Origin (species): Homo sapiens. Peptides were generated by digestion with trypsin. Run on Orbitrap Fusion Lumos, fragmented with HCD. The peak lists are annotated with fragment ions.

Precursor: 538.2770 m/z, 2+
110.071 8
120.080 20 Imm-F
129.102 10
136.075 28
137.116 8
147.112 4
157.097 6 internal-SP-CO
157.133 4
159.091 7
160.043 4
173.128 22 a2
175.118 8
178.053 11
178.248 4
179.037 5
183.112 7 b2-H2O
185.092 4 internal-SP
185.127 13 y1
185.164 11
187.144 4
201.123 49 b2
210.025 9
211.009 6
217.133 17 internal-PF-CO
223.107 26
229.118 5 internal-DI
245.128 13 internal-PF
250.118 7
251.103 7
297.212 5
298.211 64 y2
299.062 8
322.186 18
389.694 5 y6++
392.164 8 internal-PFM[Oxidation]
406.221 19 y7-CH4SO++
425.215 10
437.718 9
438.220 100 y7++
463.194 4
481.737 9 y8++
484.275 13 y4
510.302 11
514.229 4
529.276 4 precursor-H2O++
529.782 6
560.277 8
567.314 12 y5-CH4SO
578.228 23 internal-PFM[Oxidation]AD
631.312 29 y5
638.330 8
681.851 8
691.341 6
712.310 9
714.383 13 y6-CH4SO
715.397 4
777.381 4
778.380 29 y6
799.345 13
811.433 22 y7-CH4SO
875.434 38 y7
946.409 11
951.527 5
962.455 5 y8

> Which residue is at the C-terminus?
Arginine, symbol R.

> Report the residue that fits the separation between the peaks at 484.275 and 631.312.
Observed 147.037, residue mass 147.035, matched to methionine (M) with oxidation.

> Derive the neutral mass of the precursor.
1074.539 Da, which is the difference m/z − 1.00728 multiplied by 2.

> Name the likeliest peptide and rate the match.
LSPFM[Oxidation]ADIR[Label:13C(6)15N(4)] (almost certain, 99%)